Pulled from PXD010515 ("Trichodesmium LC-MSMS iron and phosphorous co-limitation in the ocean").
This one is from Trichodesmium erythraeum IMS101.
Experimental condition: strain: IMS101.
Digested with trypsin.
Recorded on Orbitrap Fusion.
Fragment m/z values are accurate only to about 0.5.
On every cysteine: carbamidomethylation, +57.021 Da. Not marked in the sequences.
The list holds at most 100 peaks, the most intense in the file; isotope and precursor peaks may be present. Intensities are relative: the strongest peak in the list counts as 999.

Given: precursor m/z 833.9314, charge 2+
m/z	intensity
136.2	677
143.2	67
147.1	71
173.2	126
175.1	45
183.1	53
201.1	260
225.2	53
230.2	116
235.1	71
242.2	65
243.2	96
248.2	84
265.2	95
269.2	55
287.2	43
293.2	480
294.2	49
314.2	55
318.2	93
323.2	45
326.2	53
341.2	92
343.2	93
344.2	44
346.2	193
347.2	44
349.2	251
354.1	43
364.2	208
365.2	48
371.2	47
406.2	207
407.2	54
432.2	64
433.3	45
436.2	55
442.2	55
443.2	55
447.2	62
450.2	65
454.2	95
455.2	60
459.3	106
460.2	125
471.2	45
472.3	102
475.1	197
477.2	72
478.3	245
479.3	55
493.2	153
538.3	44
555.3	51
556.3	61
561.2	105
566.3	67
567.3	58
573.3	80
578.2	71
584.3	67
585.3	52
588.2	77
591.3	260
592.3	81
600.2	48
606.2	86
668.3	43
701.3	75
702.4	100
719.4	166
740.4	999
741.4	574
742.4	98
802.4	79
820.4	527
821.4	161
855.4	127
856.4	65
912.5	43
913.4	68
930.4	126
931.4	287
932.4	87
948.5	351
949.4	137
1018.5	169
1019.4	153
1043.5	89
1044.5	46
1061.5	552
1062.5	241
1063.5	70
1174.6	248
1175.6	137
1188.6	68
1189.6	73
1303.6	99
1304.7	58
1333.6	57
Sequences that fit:
1. EAYELLQTQLETTK (0.99)
Mods: none
Chemical formula: C73H119N17O27
Calculated mass: 1665.8461 Da
Error: +1.3 ppm
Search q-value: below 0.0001
Organism: Trichodesmium erythraeum
Neutral mass: 1665.848 Da
Residues whose order the peaks leave open: E1-A2, T8-Q9
Peak annotations: Imm-Y at 136.2, y1 at 147.1, a2 at 173.2, b2-H2O at 183.1, b2 at 201.1, y2-H2O at 230.2, y2 at 248.2, b3-H2O at 346.2, y3 at 349.2, b3 at 364.2, b3 M+1 at 365.2, y4-H2O at 460.2, b4-H2O at 475.1, y4 at 478.3, y4 M+1 at 479.3, b4 at 493.2, y5-H2O at 573.3, a5 at 578.2, b5-H2O at 588.2, y5 at 591.3, y5 M+1 at 592.3, b5 at 606.2, y6-NH3 at 702.4, b6 or y6 at 719.4, y7-H2O at 802.4, y7 at 820.4, y7 M+1 at 821.4, b8-H2O or y8-H2O at 930.4, b8-NH3 or y8-NH3 at 931.4, y8 at 948.5, y8 M+1 at 949.4, y9-H2O at 1043.5, y9 at 1061.5, y9 M+1 at 1062.5, y10 at 1174.6, y10 M+1 at 1175.6, b10 at 1189.6, y11 at 1303.6, y11 M+1 at 1304.7